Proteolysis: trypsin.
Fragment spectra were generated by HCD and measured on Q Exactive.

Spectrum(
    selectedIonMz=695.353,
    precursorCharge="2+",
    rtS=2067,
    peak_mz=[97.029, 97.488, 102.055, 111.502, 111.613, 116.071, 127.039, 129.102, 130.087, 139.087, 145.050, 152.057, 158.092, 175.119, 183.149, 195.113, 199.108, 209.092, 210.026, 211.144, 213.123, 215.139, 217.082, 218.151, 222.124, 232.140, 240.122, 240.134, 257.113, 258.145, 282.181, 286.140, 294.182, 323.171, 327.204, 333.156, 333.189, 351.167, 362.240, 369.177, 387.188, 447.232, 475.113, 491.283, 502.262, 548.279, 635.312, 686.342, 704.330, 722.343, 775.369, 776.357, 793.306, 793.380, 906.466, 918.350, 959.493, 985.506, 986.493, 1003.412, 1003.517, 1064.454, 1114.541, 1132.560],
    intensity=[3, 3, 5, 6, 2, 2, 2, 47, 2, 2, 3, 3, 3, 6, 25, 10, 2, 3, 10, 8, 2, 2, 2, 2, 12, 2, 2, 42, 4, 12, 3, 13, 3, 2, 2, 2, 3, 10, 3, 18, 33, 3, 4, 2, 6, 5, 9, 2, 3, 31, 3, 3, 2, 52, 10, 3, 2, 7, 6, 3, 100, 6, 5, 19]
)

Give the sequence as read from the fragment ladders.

Precursor (2+) at m/z 695.353: neutral mass 1388.691 Da.

y ladder, starting at 19.018 for water plus a proton, read from the C-terminus:
y1 175.119: +156.101 = R
y2 232.140: +57.021 = G
y3 333.189: +101.049 = T
y4 447.232: +114.043 = N
y5 548.279: +101.047 = T
y6 635.312: +87.033 = S
y7 722.343: +87.031 = S
y8 793.380: +71.037 = A
y9 906.466: +113.086 = L/I
y10 1003.517: +97.051 = P
y11 1132.560: +129.043 = E
Intact peptide (MH+) less the final y ion: 257.14 = a gap that fits E + K, or R + T (order open)

Take a proton (1.007) as the start and read the b series from the N-terminus:
b2 258.145: +257.138 = a gap that fits E + K, or R + T (order open)
b3 387.188: +129.043 = E

Partial sequence: [257.138]EPLASSTNTGR. Read L as L or I.

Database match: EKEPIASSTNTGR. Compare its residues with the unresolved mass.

The gap of 257.138 is EK, calculated 257.138.
Whole peptide: calculated 1388.690 Da, measured 1388.691.

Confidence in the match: firm
Fragment annotation: a1 = 102.055; y1-NH3 = 158.092; y1 = 175.119; PI-CO internal = 183.149; PI internal = 211.144; y2 = 232.140; b2-H2O = 240.134; b2 = 258.145; PIA internal = 282.181; y3 = 333.189; b3-H2O = 369.177; b3 = 387.188; y4 = 447.232; y10++ = 502.262; y5 = 548.279; y6 = 635.312; precursor-H2O++ = 686.342; y7-H2O = 704.330; y7 = 722.343; y8-H2O = 775.369; y8-NH3 = 776.357; y8 = 793.380; y9 = 906.466; y10-H2O = 985.506; y10-NH3 = 986.493; y10 = 1003.517; y11-H2O = 1114.541; y11 = 1132.560